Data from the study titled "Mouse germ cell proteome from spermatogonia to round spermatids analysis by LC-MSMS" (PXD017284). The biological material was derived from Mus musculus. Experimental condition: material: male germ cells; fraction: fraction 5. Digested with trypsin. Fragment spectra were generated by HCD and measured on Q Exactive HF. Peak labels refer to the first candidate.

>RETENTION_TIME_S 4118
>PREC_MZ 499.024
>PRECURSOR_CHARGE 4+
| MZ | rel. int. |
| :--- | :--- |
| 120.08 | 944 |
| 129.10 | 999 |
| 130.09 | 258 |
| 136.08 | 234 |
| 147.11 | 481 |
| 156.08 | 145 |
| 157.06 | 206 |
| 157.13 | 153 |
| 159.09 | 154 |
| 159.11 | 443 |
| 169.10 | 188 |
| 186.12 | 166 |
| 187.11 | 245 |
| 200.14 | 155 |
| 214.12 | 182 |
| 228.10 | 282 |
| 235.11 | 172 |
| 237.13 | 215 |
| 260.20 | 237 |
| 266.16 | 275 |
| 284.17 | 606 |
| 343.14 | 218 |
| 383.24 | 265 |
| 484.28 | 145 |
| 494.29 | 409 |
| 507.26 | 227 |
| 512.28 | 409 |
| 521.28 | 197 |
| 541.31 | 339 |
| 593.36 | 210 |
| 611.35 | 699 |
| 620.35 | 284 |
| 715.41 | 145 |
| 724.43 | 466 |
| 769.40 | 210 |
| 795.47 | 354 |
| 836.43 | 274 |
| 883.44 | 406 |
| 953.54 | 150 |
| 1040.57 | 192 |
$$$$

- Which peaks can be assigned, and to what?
  120.08 (imm F); 129.10 (y1-H2O); 130.09 (y1-NH3); 147.11 (y1); 159.11 (int SV-CO); 169.10 (int SV-H2O); 186.12 (a2); 187.11 (int SV); 214.12 (b2); 235.11 (int FS); 237.13 (int VH); 266.16 (y2-H2O); 284.17 (y2); 383.24 (y3); 507.26 (b5); 512.28 (y4); 611.35 (y5); 620.35 (b6); 724.43 (y6); 795.47 (y7); 836.43 (b8-H2O); 1040.57 (y10)

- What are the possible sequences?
  VNVHGIFSVSSAALVEVHK (0.99)

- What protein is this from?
  Heat shock 70 kDa protein 4 (Hspa4, Q61316), residues 484 to 502.